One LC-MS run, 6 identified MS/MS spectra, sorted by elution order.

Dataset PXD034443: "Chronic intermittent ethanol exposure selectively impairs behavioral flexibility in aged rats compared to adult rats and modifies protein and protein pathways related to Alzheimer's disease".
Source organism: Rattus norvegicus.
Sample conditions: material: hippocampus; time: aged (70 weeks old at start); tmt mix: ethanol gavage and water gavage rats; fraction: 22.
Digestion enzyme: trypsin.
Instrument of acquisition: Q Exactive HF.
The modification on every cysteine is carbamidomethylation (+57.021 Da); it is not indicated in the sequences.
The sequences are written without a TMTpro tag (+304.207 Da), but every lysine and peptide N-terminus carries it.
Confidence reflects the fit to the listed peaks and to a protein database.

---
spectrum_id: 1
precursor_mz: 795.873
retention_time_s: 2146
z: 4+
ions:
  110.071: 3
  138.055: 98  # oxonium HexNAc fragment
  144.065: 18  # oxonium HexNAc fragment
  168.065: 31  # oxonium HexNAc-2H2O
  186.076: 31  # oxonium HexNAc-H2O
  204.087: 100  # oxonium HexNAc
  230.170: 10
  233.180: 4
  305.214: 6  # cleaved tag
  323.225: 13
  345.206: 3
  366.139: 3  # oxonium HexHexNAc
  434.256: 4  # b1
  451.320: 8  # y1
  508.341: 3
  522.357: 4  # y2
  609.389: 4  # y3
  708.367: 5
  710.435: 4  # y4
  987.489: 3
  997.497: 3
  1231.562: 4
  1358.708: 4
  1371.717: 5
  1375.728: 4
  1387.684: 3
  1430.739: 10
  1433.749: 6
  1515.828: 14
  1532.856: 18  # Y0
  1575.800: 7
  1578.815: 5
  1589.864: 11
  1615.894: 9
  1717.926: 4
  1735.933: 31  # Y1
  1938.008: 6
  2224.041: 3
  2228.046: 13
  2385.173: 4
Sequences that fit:
* EQNFTSAK, glycosylated (about 1648 Da of glycan, composition uncertain) - 0.90

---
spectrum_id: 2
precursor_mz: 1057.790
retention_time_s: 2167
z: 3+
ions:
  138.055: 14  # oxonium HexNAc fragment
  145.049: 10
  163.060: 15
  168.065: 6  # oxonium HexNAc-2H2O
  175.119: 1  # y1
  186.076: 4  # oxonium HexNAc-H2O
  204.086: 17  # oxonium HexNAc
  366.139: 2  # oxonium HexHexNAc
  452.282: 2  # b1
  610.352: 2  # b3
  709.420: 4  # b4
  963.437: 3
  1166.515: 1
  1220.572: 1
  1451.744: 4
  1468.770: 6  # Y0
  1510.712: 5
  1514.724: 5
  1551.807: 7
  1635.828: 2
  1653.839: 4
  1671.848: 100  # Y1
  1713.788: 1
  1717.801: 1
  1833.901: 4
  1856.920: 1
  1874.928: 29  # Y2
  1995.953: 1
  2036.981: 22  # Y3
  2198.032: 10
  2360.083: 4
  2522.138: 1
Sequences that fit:
* FGTVPN(HexNAc2Hex8)GSTER - 0.90
Molecular formula: C121[13C]7H208N18[15N]2O71; Calculated monoisotopic mass: 3170.3456 Da; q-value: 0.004

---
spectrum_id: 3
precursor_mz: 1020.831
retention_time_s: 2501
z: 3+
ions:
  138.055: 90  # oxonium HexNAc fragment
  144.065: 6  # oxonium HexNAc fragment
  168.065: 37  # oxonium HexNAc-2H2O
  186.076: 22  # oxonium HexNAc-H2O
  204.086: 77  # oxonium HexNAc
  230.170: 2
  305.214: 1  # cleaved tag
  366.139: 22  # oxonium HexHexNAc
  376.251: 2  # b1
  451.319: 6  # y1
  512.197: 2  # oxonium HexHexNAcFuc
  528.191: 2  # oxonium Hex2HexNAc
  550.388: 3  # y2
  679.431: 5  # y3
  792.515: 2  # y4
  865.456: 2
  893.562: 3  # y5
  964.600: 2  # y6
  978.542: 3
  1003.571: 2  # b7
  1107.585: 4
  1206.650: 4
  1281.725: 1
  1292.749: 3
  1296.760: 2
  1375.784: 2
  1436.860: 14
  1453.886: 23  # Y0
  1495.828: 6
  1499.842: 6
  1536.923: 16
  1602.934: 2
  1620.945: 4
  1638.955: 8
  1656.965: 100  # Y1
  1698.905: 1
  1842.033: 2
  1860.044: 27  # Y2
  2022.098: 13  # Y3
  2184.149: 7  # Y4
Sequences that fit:
* AN(HexNAc4Hex4Fuc1)ATIEVK - 0.90
Molecular formula: C114[13C]14H216N16[15N]4O63; Calculated monoisotopic mass: 3059.4664 Da; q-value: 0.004

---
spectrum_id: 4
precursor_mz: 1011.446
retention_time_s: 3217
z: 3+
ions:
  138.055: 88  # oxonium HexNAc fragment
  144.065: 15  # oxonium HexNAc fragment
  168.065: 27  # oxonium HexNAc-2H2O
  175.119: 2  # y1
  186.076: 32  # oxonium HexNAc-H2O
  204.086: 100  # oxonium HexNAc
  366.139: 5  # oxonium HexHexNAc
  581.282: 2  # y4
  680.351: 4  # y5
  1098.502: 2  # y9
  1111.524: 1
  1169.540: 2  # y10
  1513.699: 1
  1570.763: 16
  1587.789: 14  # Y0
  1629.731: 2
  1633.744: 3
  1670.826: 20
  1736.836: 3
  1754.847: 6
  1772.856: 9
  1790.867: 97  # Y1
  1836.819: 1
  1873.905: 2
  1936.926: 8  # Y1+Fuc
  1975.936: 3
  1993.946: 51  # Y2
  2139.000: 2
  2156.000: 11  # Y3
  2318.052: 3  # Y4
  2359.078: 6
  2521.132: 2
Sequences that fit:
* N(HexNAc4Hex3Fuc1)ATGMEVGWYR - 0.90
Molecular formula: C120[13C]7H199N21[15N]2O59S; Calculated monoisotopic mass: 3031.3175 Da; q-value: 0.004

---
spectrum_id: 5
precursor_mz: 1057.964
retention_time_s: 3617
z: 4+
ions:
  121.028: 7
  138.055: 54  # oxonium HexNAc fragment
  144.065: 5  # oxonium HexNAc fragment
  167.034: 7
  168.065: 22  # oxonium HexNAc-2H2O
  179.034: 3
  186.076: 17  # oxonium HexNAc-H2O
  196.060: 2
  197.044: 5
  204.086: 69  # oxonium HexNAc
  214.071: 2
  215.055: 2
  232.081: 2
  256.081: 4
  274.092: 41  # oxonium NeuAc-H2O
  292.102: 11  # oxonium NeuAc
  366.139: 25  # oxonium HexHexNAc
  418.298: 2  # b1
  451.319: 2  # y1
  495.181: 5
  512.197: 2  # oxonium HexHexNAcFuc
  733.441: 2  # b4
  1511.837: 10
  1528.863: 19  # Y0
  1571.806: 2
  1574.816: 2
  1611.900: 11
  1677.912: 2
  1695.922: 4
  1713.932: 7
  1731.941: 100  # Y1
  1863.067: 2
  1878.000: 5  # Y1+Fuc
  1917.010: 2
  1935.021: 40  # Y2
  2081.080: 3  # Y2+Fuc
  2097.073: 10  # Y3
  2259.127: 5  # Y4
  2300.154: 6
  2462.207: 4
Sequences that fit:
* LSVECANK with an N-glycan of about 2700 Da, composition not settled - 0.90

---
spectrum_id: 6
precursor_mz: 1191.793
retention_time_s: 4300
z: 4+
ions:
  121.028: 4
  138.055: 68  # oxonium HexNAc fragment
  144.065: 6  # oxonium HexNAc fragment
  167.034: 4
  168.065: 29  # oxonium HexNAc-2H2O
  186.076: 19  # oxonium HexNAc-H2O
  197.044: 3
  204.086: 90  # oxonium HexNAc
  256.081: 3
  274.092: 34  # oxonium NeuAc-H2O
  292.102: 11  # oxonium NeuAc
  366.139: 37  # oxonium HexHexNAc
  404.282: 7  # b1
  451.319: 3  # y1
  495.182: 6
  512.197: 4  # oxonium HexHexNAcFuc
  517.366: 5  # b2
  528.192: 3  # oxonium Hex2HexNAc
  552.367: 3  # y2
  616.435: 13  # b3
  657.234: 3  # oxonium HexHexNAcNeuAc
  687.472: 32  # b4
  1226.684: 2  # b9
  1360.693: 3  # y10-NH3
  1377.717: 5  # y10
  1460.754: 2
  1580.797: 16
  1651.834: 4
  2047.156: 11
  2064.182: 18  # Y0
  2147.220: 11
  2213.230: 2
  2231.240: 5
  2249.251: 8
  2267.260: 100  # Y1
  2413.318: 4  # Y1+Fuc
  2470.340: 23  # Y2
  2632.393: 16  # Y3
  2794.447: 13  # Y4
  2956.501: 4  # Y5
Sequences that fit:
* VLVAPPSEEANTTK, glycosylated (about 2700 Da of glycan, composition uncertain) - 0.90